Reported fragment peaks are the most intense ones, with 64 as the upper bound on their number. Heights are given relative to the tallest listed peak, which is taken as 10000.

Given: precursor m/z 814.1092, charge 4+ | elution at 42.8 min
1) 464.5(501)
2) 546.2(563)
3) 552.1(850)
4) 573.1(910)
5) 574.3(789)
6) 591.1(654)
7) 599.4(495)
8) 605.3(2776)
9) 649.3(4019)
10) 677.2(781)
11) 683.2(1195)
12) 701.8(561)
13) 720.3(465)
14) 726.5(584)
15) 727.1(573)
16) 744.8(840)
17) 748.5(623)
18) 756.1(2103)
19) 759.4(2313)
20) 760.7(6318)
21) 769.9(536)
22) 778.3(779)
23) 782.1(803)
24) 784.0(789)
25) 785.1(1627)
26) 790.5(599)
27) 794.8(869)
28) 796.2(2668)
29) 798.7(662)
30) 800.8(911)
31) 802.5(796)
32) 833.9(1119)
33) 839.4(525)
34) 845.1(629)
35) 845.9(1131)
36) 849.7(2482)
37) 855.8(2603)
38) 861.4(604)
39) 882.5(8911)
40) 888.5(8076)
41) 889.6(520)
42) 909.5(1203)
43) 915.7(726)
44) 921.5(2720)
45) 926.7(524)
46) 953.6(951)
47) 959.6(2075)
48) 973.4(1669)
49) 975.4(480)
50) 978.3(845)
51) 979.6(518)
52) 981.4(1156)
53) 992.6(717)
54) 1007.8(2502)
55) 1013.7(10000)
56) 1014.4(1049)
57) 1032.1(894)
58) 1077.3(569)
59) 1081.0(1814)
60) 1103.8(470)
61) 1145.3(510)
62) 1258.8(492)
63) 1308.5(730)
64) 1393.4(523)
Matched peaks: y11^2 = 605.3; y17^2 = 973.4; y17^3 = 649.3; y18^3 = 683.2; y19^2 = 1081.0; y20^3 = 759.4; y23^3 = 888.5; y24^3 = 921.5; y25^3 = 959.6; b5 = 591.1; b6 = 720.3; b8 = 978.3; b11 = 1308.5; y14-98^2 = 782.1; y19-98^2 = 1032.1; y23-18^3 = 882.5; y26^3 or b17-18^2 = 1013.7
Ranking:
- TLYNVEEEDNTPSTHFS(+79.97)PPSSPSM(+15.99)VVHR	0.70
- TLYNVEEEDNTPS(+79.97)THFSPPSSPSM(+15.99)VVHR	0.15
- TLYNVEEEDNTPST(+79.97)HFSPPSSPSM(+15.99)VVHR	0.05
The peaks do not settle the modification site.
Source protein: Metabotropic glutamate receptor 1 (Grm1, P97772) | Organism: Mus musculus | Measured neutral mass: 3252.408 Da

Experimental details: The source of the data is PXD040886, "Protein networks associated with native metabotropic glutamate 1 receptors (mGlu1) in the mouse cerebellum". Sample from Mus musculus. The peptides result from digestion with trypsin. Instrument: LTQ Orbitrap; fragmentation: CID. The fragment scans are low resolution (about ±0.5 m/z).